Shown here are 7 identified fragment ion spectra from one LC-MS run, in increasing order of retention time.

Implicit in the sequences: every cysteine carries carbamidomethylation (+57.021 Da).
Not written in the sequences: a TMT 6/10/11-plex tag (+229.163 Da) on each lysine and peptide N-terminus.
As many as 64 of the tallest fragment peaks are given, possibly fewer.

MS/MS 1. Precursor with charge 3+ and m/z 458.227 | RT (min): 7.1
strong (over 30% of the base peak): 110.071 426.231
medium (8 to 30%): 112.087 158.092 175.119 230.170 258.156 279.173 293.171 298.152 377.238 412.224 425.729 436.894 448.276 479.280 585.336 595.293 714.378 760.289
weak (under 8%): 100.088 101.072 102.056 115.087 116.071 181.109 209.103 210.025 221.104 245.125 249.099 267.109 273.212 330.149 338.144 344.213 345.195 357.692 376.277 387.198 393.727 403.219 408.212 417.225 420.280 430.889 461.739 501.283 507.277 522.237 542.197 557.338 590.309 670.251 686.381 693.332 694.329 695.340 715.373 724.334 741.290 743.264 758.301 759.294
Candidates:
1. FAHEHAEM[Oxidation]R, 0.99
Cleavages seen: 7 of 8; Observed mass: 1371.659 Da
Marked peaks: imm(E) at 102.06 | imm(H) at 110.07 | imm(R-NH3) at 112.09 | y1-NH3 at 158.09 | y1 at 175.12 | cleaved tag at 230.17 | y2-CH4SO at 258.16 | b3²⁺ at 293.17 | y5-CH4SO²⁺ at 298.15 | y5²⁺ at 330.15 | internal-AHE at 338.14 | b4²⁺ at 357.69 | b1 at 377.24 | y3-CH4SO at 387.20 | a2 at 420.28 | p-CH4SO³⁺ at 436.89 | b2 at 448.28 | b6²⁺ at 461.74 | y4 at 522.24 | a3 at 557.34 | b3 at 585.34 | y5-CH4SO at 595.29 | a4 at 686.38 | b4 at 714.38 | y6-CH4SO at 724.33

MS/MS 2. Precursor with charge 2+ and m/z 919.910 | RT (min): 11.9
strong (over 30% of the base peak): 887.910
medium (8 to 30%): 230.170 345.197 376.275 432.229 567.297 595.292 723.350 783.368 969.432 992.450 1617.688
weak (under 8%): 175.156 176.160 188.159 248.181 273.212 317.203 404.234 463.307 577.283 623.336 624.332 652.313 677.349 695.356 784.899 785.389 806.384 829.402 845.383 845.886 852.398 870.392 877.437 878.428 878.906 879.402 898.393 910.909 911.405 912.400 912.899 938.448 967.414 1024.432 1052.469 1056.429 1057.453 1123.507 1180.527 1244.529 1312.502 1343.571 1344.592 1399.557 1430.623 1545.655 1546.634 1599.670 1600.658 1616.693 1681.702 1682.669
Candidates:
1. DSYGAM[Oxidation]ADCCSK, 0.99
Cleavages seen: 11 of 11; Observed mass: 1837.805 Da
Marked peaks: cleaved tag at 230.17 | a1 at 317.20 | b1 at 345.20 | y1 at 376.28 | a2 at 404.23 | b2 at 432.23 | y2 at 463.31 | a3 at 567.30 | b3-H2O at 577.28 | b3 at 595.29 | y3 at 623.34 | b4 at 652.31 | a5 at 695.36 | b5 at 723.35 | y4 at 783.37 | b6-CH4SO at 806.38 | b6 at 870.39 | p-CH4SO²⁺ at 887.91 | y5 at 898.39 | p-H2O²⁺ at 910.91 | p-H2O²⁺ 13C at 911.41 | y6 at 969.43 | b8-CH4SO at 992.45 | y7-CH4SO at 1052.47 | y8-CH4SO at 1123.51 | y9-CH4SO at 1180.53 | y9 at 1244.53 | y11-CH4SO at 1430.62

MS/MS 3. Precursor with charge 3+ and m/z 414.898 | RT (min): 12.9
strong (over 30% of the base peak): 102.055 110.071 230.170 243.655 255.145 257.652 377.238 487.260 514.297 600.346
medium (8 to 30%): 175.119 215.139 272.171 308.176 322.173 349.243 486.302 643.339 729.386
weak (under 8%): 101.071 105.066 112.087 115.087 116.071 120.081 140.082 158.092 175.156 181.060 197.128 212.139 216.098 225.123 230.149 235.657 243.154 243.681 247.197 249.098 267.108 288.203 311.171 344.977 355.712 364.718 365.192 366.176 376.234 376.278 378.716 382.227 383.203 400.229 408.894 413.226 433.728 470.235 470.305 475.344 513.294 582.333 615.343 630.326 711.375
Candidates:
1. FHELSQPR, 0.99
Cleavages seen: 7 of 7; Observed mass: 1241.672 Da
Marked peaks: imm(Q) at 101.07 | imm(E) at 102.06 | imm(H) at 110.07 | imm(R-NH3) at 112.09 | imm(F) at 120.08 | y1-NH3 at 158.09 | y1 at 175.12 | internal-SQ at 216.10 | cleaved tag at 230.17 | internal-HE-H2O at 249.10 | y2-NH3 at 255.15 | b2²⁺ at 257.65 | internal-HE at 267.11 | y2 at 272.17 | b3²⁺ at 322.17 | a1 at 349.24 | b1 at 377.24 | b4²⁺ at 378.72 | y3-NH3 at 383.20 | y3 at 400.23 | p-H2O³⁺ at 408.89 | b5-H2O²⁺ at 413.23 | y7²⁺ at 433.73 | y4-NH3 at 470.24 | a2 at 486.30 | y4 at 487.26 | b2 at 514.30 | y5-H2O at 582.33 | y5 at 600.35 | a3 at 615.34 | b3 at 643.34 | y6-H2O at 711.38 | y6 at 729.39

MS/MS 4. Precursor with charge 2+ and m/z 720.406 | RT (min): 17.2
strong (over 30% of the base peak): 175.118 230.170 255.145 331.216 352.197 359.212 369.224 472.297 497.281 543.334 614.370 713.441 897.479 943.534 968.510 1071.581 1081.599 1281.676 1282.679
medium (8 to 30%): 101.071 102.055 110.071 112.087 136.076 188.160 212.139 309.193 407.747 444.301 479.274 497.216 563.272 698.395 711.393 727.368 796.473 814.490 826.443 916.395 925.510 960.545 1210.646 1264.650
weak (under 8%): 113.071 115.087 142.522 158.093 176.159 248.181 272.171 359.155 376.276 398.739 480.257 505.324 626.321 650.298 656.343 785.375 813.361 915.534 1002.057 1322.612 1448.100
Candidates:
1. EIAAVTEQPPR, 0.99
Cleavages seen: 10 of 10; Observed mass: 1438.797 Da
Marked peaks: imm(Q) at 101.07 | imm(E) at 102.06 | imm(R-NH3) at 112.09 | y1-NH3 at 158.09 | y1 at 175.12 | cleaved tag at 230.17 | y2-NH3 at 255.15 | y2 at 272.17 | a1 at 331.22 | y3-NH3 at 352.20 | internal-TEQ at 359.16 | b1 at 359.21 | y3 at 369.22 | a2 at 444.30 | b2 at 472.30 | y4-H2O at 479.27 | y4-NH3 at 480.26 | y4 at 497.28 | b3 at 543.33 | b4 at 614.37 | y5 at 626.32 | p-H2O²⁺ at 711.39 | b5 at 713.44 | y6 at 727.37 | b6-H2O at 796.47 | b6 at 814.49 | y7 at 826.44 | y8 at 897.48 | a7 at 915.53 | b7-H2O at 925.51 | b7 at 943.53 | y9 at 968.51 | b8 at 1071.58 | y10 at 1081.60

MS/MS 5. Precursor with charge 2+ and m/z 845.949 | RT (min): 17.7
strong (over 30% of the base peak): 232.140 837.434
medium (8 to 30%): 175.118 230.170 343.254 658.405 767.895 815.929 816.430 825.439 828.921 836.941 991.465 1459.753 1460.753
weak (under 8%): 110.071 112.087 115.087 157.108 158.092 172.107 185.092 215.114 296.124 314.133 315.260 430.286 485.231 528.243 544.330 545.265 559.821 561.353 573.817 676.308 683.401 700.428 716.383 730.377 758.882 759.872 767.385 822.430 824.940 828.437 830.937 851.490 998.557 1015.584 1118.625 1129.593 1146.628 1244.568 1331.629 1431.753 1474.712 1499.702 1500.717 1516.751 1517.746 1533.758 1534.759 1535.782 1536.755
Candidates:
1. LSNRPAFMPSEGR, 0.99
Cleavages seen: 8 of 12; Observed mass: 1689.883 Da
Marked peaks: imm(R-NH3) at 112.09 | y1-H2O at 157.11 | y1-NH3 at 158.09 | y1 at 175.12 | internal-PS at 185.09 | y2-NH3 at 215.11 | cleaved tag at 230.17 | y2 at 232.14 | internal-PSE-H2O at 296.12 | internal-PSE at 314.13 | a1 at 315.26 | b1 at 343.25 | b2 at 430.29 | y5-NH3 at 528.24 | b3 at 544.33 | y5 at 545.27 | b8²⁺ at 573.82 | y6 at 676.31 | b4-NH3 at 683.40 | b4 at 700.43 | b11²⁺ at 730.38 | b12²⁺ at 758.88 | p-H2O²⁺ at 836.94 | p-NH3²⁺ at 837.43 | b6-NH3 at 851.49 | y9 at 991.47 | b7-NH3 at 998.56 | b7 at 1015.58 | a8 at 1118.63 | b8-NH3 at 1129.59 | b8 at 1146.63 | y11-NH3 at 1244.57 | a11 at 1431.75 | b11 at 1459.75 | b11 13C at 1460.75

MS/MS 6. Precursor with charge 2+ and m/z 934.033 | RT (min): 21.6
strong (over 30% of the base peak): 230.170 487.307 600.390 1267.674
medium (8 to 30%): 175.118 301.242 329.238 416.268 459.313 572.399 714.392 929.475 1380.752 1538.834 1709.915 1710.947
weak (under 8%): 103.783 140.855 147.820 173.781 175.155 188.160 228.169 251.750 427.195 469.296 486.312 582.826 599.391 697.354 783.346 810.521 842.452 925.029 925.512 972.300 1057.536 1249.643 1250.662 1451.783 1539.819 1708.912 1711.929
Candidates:
1. VSAIPIQSQPNSQIR, 0.98
Cleavages seen: 9 of 14; Observed mass: 1866.051 Da
Marked peaks: y1 at 175.12 | cleaved tag at 230.17 | a1 at 301.24 | b1 at 329.24 | b2 at 416.27 | internal-SQPN at 427.20 | a3 at 459.31 | b3-H2O at 469.30 | b3 at 487.31 | a4 at 572.40 | b4 at 600.39 | y6-NH3 at 697.35 | y6 at 714.39 | b6 at 810.52 | y7 at 842.45 | p-H2O²⁺ at 925.03 | p-NH3²⁺ at 925.51 | y8 at 929.48 | y9 at 1057.54 | y11 at 1267.67 | y12 at 1380.75 | y14 at 1538.83

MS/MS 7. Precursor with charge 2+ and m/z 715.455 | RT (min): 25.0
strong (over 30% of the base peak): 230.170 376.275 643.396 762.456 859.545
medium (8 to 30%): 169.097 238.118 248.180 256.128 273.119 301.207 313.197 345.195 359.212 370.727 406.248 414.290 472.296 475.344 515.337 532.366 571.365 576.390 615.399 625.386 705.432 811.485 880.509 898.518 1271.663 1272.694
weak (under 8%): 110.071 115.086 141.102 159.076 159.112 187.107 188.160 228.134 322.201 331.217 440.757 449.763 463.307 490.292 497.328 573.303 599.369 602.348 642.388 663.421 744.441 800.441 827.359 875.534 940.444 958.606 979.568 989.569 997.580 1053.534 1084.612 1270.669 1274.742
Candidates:
1. EIVPVTVSK, 0.98
Cleavages seen: 6 of 8; Observed mass: 1428.895 Da
Marked peaks: cleaved tag at 230.17 | a1 at 331.22 | b1 at 359.21 | y1 at 376.28 | y2 at 463.31 | b2 at 472.30 | b3 at 571.37 | y4 at 663.42 | y6 at 859.55 | y7 at 958.61

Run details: Biological source: Gallus gallus. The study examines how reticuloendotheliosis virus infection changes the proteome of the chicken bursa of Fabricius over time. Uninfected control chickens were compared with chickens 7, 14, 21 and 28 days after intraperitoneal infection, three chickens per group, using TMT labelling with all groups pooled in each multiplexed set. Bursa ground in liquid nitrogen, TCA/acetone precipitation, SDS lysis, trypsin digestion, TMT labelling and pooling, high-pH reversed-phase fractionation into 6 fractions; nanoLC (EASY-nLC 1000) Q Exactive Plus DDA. Experimental condition: strain: specific-pathogen-free chicken; material: bursa of Fabricius; fraction: 5. Protease used: trypsin. Spectra from Q Exactive Plus, fragmentation method HCD.